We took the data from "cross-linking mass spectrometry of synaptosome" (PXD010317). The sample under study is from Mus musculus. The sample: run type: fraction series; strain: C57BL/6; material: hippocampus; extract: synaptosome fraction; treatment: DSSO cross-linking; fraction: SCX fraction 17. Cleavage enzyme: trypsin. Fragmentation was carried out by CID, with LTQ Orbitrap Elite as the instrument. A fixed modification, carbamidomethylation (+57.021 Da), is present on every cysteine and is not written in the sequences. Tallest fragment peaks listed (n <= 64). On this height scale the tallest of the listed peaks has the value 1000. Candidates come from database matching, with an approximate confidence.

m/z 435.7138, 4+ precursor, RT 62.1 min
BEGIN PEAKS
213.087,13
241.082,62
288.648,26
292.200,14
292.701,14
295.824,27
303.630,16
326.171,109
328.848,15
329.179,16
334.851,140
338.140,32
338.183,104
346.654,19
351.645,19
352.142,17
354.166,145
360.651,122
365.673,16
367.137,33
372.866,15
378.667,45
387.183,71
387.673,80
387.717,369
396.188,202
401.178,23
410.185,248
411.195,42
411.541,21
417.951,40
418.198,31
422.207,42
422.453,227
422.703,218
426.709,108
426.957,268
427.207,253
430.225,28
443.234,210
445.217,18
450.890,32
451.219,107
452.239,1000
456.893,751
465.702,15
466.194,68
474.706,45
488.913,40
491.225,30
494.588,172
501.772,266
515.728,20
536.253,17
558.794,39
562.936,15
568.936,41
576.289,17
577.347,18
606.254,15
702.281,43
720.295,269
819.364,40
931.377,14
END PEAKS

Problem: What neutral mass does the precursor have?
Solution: Taking the proton mass 1.00728 off the m/z and then multiplying by 4 gives 1738.826 Da.

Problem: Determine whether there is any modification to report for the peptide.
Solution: Yes, this peptide carries deamidation on N5.

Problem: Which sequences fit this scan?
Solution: EEIHN(deam)NVEVVHTYR, 0.90 or EEIHNN(deam)VEVVHTYR, 0.10
These differ only in where the modification sits.

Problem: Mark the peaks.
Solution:
241.082 → b2-H2O
288.648 → y4^2
303.630 → b5-H2O^2
329.179 → y5-H2O^2
334.851 → y8^3
338.183 → y2
354.166 → b3-H2O
360.651 → b6-H2O^2
367.137 → int HN(deam)N
372.866 → y9^3
387.717 → y6^2
410.185 → b7-H2O^2
422.207 → y3-NH3
443.234 → y7-H2O^2
452.239 → y7^2
456.893 → y11^3
474.706 → b8-H2O^2
491.225 → b4-H2O
494.588 → y12^3
501.772 → y8^2
558.794 → y9^2
576.289 → y4
606.254 → b5-H2O
720.295 → b6-H2O
819.364 → b7-H2O

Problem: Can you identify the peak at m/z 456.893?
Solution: Peak at m/z 456.893, assigned y11^3: the last 11 residues (HNNVEVVHTYR), charge 3+.

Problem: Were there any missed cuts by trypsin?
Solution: There are none.

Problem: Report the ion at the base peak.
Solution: m/z 452.239 represents y7^2, namely the last 7 residues (EVVHTYR), charge 2+.